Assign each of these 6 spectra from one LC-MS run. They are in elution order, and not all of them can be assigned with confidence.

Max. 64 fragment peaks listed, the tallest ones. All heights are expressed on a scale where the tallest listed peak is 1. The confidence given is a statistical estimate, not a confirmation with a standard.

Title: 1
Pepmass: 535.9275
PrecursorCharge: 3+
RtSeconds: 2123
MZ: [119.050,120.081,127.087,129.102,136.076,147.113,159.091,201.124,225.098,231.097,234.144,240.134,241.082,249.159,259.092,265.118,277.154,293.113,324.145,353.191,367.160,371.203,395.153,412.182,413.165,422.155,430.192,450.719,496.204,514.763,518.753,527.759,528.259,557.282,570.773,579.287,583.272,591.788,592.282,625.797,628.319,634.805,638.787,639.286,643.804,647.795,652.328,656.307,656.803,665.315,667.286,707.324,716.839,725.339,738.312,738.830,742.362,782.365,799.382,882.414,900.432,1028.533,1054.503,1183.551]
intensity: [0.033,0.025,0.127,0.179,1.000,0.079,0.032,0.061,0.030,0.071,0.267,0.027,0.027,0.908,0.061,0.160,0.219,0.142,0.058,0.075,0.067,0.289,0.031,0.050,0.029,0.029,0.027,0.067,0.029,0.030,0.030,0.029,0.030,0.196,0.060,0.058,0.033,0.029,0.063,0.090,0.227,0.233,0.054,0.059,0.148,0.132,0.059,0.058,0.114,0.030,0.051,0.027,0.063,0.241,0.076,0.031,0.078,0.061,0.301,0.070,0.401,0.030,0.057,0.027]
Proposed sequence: [+43.0058]-LYEEKTGNAWHSK, 99%
Error: +1.5 ppm | Measured neutral mass: 1604.761 Da
Marked peaks:
immonium Y: 136.08
y8: 900.43
y7: 799.38
y3: 371.20
y2: 234.14
y12(2+): 725.34
y11-H2O(2+): 634.81
y5: 628.32
y4: 557.28
a1: 129.10
int. YE-CO: 265.12
y11(2+): 643.80
int. YE: 293.11
y1: 147.11
y6: 742.36
y3-H2O: 353.19
int. EE-CO: 231.10
y8-H2O: 882.41
y8(2+): 450.72
int. EE: 259.09
y10-NH3(2+): 570.77
y10(2+): 579.29
int. WH: 324.15
immonium W: 159.09
int. HS: 225.10
y9(2+): 514.76
y9: 1028.53
int. YEE: 422.16
int. EE-H2O: 241.08

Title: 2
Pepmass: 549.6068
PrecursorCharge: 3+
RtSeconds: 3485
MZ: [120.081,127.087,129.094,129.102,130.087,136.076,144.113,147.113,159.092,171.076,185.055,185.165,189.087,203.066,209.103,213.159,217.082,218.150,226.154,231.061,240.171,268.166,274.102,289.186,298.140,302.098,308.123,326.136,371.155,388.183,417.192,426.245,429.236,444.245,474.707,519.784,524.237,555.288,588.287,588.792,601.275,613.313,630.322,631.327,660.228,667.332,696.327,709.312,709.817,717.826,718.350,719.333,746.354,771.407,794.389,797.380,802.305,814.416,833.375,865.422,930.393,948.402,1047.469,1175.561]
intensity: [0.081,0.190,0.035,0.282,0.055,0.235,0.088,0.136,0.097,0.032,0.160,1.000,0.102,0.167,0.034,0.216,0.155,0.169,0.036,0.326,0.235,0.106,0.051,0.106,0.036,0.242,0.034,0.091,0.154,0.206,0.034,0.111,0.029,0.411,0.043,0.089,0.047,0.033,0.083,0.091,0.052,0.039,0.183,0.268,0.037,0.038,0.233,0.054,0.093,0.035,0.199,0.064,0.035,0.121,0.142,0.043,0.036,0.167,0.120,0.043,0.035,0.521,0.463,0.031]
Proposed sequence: [+43.0058]-LVSEKVDDYEHAAK, 99%
Error: +2.3 ppm | Measured neutral mass: 1645.799 Da
Marked peaks:
y8: 948.40
y9: 1047.47
int. VSEK: 444.25
a1: 129.10
immonium Y: 136.08
y12(2+): 696.33
y6: 718.35
y2: 218.15
b7: 814.42
y1: 147.11
y7: 833.38
y4: 426.25
y3: 289.19
y10(2+)+i: 588.79
y10(2+): 588.29
y1-NH3: 130.09
y9(2+): 524.24
y8(2+): 474.71
y8-H2O: 930.39
y7(2+): 417.19
y5: 555.29
y10: 1175.56

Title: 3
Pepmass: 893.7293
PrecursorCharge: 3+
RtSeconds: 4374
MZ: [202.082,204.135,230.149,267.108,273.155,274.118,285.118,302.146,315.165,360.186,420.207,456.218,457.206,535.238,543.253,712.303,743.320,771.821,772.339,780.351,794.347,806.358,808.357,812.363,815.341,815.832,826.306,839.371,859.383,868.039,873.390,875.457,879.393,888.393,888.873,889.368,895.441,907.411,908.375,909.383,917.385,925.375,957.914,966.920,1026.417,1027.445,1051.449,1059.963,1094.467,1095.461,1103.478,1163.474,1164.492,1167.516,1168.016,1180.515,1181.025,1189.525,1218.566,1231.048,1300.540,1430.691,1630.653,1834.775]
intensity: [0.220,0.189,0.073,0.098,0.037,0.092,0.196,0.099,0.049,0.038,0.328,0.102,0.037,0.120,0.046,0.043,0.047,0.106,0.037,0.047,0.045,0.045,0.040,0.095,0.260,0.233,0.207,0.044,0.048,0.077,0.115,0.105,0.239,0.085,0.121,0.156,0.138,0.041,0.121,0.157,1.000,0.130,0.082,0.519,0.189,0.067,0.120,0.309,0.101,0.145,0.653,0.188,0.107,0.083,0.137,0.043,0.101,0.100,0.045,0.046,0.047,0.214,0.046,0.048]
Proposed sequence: [+43.0058]-NSTKSWVGFSGGQHHTVC[+57.0215]MDSEGK, 65% or NSTK[+43.0058]SWVGFSGGQHHTVC[+57.0215]MDSEGK, 30%
Measured neutral mass: 2678.166 Da
Marked peaks for the leading candidate:
y17(2+): 917.39
y20(2+): 1103.48
y18(2+): 966.92
y4: 420.21
y19(2+): 1059.96
y15(2+): 815.34
int. SGG: 202.08
y7: 826.31
y2: 204.14
y9: 1026.42
y10: 1163.47
y16(2+)+i: 889.37
y21(2+)+i: 1168.02
y8: 925.38
y16(2+): 888.87
y17-H2O(2+): 908.38
y19-NH3(2+): 1051.45
y5: 535.24
y14(2+): 771.82
b4-H2O: 456.22
y20-H2O(2+): 1094.47
y22(3+): 812.36
int. SW: 274.12
y21(2+): 1167.52
y18-H2O(2+): 957.91
int. TK: 230.15
y3-H2O: 315.17
y13(2+): 743.32
y11: 1300.54
b5-H2O: 543.25
b4-NH3: 457.21

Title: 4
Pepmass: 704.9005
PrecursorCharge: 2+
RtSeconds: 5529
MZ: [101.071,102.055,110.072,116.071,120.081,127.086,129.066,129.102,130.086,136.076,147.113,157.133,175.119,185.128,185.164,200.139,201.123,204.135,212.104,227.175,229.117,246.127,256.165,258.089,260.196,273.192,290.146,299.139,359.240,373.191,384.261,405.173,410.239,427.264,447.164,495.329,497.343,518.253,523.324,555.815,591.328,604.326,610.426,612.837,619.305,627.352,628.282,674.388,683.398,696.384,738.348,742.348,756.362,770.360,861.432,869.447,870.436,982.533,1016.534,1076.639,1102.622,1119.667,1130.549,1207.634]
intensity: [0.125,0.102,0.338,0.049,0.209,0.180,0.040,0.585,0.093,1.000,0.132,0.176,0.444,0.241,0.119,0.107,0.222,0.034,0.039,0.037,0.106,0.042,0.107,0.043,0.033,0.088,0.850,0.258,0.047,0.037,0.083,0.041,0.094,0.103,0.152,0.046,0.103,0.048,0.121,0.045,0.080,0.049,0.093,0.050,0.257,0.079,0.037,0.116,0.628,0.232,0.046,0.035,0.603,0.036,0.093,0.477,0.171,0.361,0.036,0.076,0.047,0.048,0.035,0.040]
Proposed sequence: [+43.0058]-LAAKLIHTLDDR, 60% or LAAK[+43.0058]LIHTLDDR, 35%
Measured neutral mass: 1407.786 Da
Marked peaks for the leading candidate:
y2: 290.15
y6: 756.36
a1: 129.10
y7: 869.45
y1: 175.12
y8: 982.53
immonium H: 110.07
y5: 619.31
parent-NH3(2+): 696.38
int. LD-CO: 201.12
b5-NH3: 523.32
a2: 200.14
int. LD: 229.12
b4: 427.26
b4-NH3: 410.24
int. AAKL: 384.26
y4: 518.25
b10-NH3: 1102.62
y6-H2O: 738.35
y9(2+): 555.82
y3: 405.17
int. LI: 227.18

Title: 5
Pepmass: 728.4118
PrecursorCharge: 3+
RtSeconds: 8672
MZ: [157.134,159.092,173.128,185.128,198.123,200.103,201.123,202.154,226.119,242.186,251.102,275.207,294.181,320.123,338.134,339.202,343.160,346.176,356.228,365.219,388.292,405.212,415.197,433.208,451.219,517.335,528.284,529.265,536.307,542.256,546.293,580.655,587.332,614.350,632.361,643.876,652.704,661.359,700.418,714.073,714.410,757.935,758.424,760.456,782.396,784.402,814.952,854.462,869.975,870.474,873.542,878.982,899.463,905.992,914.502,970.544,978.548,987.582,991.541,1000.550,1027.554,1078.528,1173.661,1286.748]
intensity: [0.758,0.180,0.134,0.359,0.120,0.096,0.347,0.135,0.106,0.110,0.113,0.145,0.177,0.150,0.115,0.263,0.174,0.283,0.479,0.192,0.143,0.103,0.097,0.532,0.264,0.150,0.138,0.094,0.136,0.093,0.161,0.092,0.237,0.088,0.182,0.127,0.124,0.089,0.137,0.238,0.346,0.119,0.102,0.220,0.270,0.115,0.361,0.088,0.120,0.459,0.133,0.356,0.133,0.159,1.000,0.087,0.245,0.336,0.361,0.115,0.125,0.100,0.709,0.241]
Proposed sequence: [+43.0058]-ALKAQNDLIWNIKDELKK, 95%
Error: +1.2 ppm | Measured neutral mass: 2182.214 Da
Marked peaks:
y15(2+): 914.50
y9: 1173.66
b3: 356.23
y14-NH3(2+): 870.47
y13(2+): 814.95
y14(2+): 878.98
y8: 987.58
b3-NH3: 339.20
y16(2+): 978.55
y10: 1286.75
y9(2+): 587.33
y6: 760.46
y5: 632.36
immonium W: 159.09
int. NDL: 343.16
y15-NH3(2+): 905.99
y4: 517.34
y2: 275.21
y3: 388.29
int. DLIW: 528.28
y11(2+): 700.42
y7: 873.54
y10(2+): 643.88
y16(3+): 652.70
y14-H2O(2+): 869.98
y12(2+): 757.94
int. LK: 242.19
int. AQ: 200.10
y5-H2O: 614.35

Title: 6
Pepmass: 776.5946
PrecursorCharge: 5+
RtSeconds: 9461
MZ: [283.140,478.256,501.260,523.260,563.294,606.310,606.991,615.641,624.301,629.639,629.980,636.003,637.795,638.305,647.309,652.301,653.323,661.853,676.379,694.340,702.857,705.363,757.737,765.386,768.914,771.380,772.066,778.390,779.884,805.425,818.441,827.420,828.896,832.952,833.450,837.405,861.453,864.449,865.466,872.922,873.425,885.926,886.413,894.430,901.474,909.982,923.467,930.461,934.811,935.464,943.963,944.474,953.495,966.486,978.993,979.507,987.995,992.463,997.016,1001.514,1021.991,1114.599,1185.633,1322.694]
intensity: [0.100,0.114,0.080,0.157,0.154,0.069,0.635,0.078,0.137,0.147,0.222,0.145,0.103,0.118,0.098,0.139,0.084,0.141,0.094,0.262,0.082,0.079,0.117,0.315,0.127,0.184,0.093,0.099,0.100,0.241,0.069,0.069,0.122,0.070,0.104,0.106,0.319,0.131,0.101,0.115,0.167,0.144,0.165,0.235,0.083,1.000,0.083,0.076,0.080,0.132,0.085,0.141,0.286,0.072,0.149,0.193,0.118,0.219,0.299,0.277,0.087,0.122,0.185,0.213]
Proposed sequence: [+43.0058]-M[+15.9949]LLHSEQHPGQLKDNVSSPGGATIHALHVLESGGFR, 85% or M[+15.9949]LLHSEQHPGQLK[+43.0058]DNVSSPGGATIHALHVLESGGFR, 5%
Error: +2.2 ppm | Measured neutral mass: 3877.937 Da
Marked peaks for the leading candidate:
y18(2+): 909.98
y18(3+): 606.99
y17(2+): 861.45
y7: 765.39
y20(2+): 997.02
y19(2+): 953.50
y9: 1001.51
b15(2+): 894.43
b16(3+)+i: 629.98
y12: 1322.69
y11: 1185.63
b13-NH3(2+): 771.38
y5: 523.26
b16(3+): 629.64
y19(3+): 636.00
y12(2+): 661.85
y6: 652.30
y8: 864.45
y14(2+): 768.91
y10: 1114.60
b14-NH3(2+): 828.90
y20-H2O(2+): 988.00
b14(2+): 837.41
y16(2+)+i: 833.45
b13(2+): 779.88
int. PGQ: 283.14
b18-H2O(2+): 1021.99
b16(2+): 943.96
y18-NH3(2+): 901.47
y9(2+): 501.26
y16(2+): 832.95

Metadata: Sample source (organism): Homo sapiens. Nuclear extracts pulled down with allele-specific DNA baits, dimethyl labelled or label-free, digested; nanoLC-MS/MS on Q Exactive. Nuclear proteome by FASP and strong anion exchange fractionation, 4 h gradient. The sample: strain: LoVo. Digestion: trypsin. These are HCD spectra.